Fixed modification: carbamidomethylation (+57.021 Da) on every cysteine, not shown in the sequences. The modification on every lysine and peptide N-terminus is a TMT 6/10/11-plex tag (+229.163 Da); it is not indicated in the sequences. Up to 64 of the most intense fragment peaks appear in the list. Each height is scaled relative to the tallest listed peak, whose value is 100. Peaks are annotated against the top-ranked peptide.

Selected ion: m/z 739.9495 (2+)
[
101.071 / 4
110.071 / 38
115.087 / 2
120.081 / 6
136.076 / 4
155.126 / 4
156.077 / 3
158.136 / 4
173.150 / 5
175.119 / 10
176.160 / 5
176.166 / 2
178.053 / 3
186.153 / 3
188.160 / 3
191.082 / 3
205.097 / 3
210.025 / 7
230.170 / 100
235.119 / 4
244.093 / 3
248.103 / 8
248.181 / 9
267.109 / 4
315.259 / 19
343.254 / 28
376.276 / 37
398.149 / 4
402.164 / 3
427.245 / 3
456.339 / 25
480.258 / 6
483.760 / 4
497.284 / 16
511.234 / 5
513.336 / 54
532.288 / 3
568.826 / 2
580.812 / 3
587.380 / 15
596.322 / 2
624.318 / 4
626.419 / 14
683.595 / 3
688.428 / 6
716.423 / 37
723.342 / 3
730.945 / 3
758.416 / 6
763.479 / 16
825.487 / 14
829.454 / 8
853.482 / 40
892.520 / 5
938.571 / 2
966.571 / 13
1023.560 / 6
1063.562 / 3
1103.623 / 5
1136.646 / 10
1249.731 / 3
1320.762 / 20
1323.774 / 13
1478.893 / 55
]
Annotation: 110.071 Imm-H, 230.170 cleaved tag, 267.109 internal EH, 315.259 a1, 343.254 b1, 376.276 y1, 398.149 internal MEH, 427.245 b5^2, 456.339 b2, 511.234 internal LMEH, 513.336 y2, 568.826 y7^2, 587.380 b3, 626.419 y3, 688.428 a4, 716.423 b4, 730.945 prec-H2O^2, 763.479 y4, 825.487 a5, 853.482 b5, 892.520 y5, 938.571 a6, 966.571 b6, 1023.560 y6, 1103.623 b7, 1136.646 y7, 1478.893 prec
Suggested sequence: ILMEHIHK [confident, 99%]
Elemental formula: C62[13C]8H117N15[15N]2O15S
Theoretical neutral mass: 1477.8845 Da
Organism: Homo sapiens
Measured neutral mass: 1477.884 Da
Residues whose order the peaks leave open: none

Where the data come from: The sample comes from Homo sapiens. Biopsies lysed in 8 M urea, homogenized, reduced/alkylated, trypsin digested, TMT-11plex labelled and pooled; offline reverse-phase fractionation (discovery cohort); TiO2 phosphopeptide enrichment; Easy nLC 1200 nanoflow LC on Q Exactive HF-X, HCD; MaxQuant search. The sample: material: esophageal biopsy; multiplexed: Barrett's esophagus, paired adjacent normal and non-Barrett's control biopsies. Peptides were produced with trypsin as the protease. The instrument in this experiment was Q Exactive HF-X. Peaks come from MaxQuant's processed lists, in which most multiply charged fragments are given as 1+.